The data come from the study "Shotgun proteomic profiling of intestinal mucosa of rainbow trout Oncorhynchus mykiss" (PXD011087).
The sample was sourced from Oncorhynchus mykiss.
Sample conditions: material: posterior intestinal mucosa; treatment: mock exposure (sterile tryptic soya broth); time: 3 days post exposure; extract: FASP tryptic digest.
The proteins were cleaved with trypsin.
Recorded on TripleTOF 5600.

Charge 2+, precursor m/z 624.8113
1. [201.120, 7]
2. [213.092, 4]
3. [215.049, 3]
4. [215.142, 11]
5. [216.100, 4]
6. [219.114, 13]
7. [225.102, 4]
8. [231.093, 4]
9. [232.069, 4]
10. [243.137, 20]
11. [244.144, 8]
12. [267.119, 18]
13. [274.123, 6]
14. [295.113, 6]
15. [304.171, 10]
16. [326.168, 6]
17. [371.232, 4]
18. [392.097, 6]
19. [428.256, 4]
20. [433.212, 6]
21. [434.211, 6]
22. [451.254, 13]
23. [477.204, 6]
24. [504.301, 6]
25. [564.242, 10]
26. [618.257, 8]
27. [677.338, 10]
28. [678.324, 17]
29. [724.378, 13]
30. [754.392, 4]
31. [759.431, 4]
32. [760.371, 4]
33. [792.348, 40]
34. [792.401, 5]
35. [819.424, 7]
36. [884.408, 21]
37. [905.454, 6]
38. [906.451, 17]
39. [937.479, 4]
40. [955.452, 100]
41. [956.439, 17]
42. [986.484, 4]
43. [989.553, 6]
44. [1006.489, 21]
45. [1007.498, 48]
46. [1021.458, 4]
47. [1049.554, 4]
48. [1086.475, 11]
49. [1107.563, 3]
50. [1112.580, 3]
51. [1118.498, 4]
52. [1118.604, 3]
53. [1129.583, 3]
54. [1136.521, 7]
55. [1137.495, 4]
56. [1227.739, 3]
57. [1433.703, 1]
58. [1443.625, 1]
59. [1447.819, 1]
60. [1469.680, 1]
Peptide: IETIDIMEER
Estimated confidence: 99%
Competing matches: none close
Elemental formula: C52H89N13O20S | Precursor mass error: +1.0 ppm | Bonds covered: 7 of 9 | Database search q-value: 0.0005 | Precursor neutral mass: 1247.608 Da | Order not fixed by the main ion series: I1-E2, E9-R10
Marked peaks: 304.17 [y2], 433.21 [y3], 564.24 [y4], 677.34 [y5], 792.35 [y6], 905.45 [y7], 1006.49 [y8], 243.14 [b2], 1118.50 [y9-NH3], 326.17 [b3-H2O], 215.14 [a2]